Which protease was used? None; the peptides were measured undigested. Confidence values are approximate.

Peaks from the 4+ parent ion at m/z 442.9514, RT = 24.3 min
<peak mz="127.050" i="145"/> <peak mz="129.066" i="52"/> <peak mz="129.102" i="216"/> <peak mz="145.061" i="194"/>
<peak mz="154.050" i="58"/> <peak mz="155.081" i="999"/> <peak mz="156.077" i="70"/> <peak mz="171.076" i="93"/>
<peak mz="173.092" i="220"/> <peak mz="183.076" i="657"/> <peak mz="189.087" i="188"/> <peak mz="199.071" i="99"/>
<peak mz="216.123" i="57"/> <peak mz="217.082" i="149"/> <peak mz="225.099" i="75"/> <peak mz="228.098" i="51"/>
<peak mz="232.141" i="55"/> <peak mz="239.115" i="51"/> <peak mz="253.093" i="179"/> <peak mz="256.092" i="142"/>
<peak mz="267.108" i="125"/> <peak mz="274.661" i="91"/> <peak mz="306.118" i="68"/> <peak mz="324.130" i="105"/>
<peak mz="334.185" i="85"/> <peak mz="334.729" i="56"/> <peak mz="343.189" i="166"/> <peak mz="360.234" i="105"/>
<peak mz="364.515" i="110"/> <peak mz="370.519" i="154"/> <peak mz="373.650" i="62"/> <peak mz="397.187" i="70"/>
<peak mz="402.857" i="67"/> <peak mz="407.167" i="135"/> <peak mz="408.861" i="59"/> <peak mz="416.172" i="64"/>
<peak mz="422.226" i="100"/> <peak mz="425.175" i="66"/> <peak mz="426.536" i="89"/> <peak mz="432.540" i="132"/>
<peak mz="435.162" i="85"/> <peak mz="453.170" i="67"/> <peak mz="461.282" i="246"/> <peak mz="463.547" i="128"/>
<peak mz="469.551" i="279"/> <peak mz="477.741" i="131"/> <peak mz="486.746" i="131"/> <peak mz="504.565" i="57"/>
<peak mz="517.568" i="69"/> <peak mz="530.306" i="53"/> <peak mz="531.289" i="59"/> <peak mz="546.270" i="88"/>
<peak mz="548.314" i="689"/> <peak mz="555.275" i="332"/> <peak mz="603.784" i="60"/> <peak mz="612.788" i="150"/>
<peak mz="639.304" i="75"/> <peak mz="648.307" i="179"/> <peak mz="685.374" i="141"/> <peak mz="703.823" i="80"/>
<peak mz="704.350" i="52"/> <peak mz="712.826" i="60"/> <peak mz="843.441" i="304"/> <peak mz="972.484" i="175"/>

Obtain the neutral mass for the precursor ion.
1767.776 Da. Working: subtract the proton mass 1.00728 from the m/z, then multiply by 4.

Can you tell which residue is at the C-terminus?
Glycine, written G.

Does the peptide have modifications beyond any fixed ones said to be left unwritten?
None.

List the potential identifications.
#1 EAGSEADHEGTHSTKRG	99%

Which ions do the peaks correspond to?
127.050: int(GS-H2O)
129.066: int(AG)
145.061: int(GS)
171.076: int(ST-H2O)
173.092: a2+
183.076: b2-H2O+
189.087: int(ST)
199.071: int(SE-H2O)
217.082: int(SE)
225.099: int(HS)
232.141: y2+
239.115: int(TH)
253.093: int(DH)
267.108: int(HE)
274.661: y5++
324.130: int(ADH)
334.185: y6-H2O++
343.189: y6++
360.234: y3+
370.519: y10+++
408.861: y11+++
422.226: y8++
425.175: int(HEGT)
432.540: y12+++
453.170: int(EADH)
461.282: y4+
477.741: y9-H2O++
486.746: y9++
504.565: y14+++
530.306: y5-H2O+
531.289: y5-NH3+
546.270: y10-H2O++
548.314: y5+
555.275: y10++
603.784: y11-H2O++
612.788: y11++
639.304: y12-H2O++
648.307: y12++
685.374: y6+
703.823: y13-H2O++
712.826: y13++
843.441: y8+
972.484: y9+

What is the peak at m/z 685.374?
It is y6+ at m/z 685.374: the last 6 residues (HSTKRG), charge 1+.

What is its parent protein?
Fibrinogen alpha chain (FGA, P02671), residues 606 to 622.